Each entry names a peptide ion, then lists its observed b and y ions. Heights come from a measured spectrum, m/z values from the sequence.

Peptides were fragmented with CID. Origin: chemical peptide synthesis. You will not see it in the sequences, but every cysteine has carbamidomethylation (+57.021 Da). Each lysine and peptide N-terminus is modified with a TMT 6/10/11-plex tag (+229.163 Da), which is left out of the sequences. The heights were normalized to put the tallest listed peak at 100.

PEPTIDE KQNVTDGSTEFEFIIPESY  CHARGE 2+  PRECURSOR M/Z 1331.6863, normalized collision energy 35
495.209(5) = y4
587.428(1) = b1
608.293(3) = y5
695.391(2) = b9(2+)
829.530(1) = b3
833.446(5) = b11(2+)
897.967(47) = b12(2+)
928.598(3) = b4
971.502(89) = b13(2+)
1028.044(100) = b14(2+)
1029.646(9) = b5
1084.586(83) = b15(2+)
1144.556(25) = y9
1197.633(3) = b17(2+)
1201.694(1) = b7
1241.149(2) = b18(2+)
1288.726(2) = b8
1389.774(1) = b9
1518.700(4) = y13
1665.885(2) = b11
1794.927(3) = b12
1941.996(2) = b13

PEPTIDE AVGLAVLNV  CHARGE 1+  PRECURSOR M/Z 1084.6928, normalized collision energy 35
400.276(9) = b2
457.297(12) = b3
570.381(30) = b4
641.418(65) = b5
740.487(100) = b6
784.493(3) = y8
853.571(89) = b7
967.614(55) = b8

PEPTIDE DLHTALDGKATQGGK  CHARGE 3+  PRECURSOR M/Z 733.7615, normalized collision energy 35
345.197(13) = b1
376.276(11) = y1
433.297(4) = y2
458.281(7) = b2
490.319(9) = y3
498.272(1) = b7(2+)
574.364(3) = y7(2+)
595.340(10) = b3
602.874(100) = y8(2+)
618.377(8) = y4
660.388(8) = y9(2+)
696.388(8) = b4
705.411(21) = b9(2+)
716.930(16) = y10(2+)
719.425(19) = y5
740.930(2) = b10(2+)
752.448(9) = y11(2+)
767.425(6) = b5
790.462(10) = y6
791.454(9) = b11(2+)
802.972(22) = y12(2+)
855.483(6) = b12(2+)
871.502(19) = y13(2+)
880.509(5) = b6
883.994(3) = b13(2+)
912.504(6) = b14(2+)
928.044(12) = y14(2+)
995.536(38) = b7
1052.557(1) = b8
1204.741(4) = y8

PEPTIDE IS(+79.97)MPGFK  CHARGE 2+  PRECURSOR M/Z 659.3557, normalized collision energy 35
343.254(17) = b1
376.276(12) = y1
488.232(4) = y6(2+)
510.253(10) = b2
523.344(6) = y2
580.366(6) = y3
641.293(17) = b3
677.418(100) = y4
795.367(2) = b5
808.459(54) = y5
942.436(4) = b6
975.457(5) = y6

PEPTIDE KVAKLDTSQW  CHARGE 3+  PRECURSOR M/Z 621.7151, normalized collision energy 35
205.097(2) = y1
294.218(4) = b1(2+)
343.752(6) = b2(2+)
379.270(4) = b3(2+)
521.235(6) = y4
553.806(100) = y7(2+)
557.899(17) = b4(2+)
587.428(6) = b1
614.441(6) = b5(2+)
671.955(52) = b6(2+)
722.479(12) = b7(2+)
757.534(8) = b3
765.995(23) = b8(2+)
830.024(54) = b9(2+)